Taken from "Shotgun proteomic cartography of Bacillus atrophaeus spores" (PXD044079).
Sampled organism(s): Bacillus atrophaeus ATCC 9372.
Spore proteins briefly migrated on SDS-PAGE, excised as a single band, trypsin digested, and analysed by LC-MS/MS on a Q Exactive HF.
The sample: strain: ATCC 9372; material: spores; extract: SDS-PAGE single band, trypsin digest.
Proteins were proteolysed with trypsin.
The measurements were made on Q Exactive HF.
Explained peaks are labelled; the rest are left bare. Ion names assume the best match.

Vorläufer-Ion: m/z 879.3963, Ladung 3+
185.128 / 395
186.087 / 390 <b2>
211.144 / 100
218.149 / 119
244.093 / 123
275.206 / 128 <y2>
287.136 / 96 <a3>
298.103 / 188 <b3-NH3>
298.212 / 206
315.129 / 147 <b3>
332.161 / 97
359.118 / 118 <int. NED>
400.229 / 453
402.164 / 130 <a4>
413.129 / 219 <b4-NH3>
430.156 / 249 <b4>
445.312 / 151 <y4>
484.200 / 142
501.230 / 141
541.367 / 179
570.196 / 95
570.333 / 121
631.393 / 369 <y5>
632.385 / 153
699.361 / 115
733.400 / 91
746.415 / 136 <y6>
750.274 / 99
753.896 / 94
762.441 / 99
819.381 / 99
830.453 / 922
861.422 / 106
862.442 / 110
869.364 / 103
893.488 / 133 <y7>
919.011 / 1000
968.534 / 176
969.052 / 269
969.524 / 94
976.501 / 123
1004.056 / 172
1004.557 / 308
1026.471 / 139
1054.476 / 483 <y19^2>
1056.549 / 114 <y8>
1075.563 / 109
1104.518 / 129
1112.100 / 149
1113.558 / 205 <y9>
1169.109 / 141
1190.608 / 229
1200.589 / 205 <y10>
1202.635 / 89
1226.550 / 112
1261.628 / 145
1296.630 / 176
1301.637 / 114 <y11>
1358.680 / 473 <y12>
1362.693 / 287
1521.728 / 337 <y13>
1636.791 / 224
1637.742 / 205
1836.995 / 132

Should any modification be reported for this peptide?
Modifications to report: none.

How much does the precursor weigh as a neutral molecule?
(m/z − 1.00728) × 3 = 2635.167 Da.

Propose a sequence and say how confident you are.
ANEDVGGGNWDYGTSGYFDWGIKK
Reliability: 0.99
Not ruled out: nothing close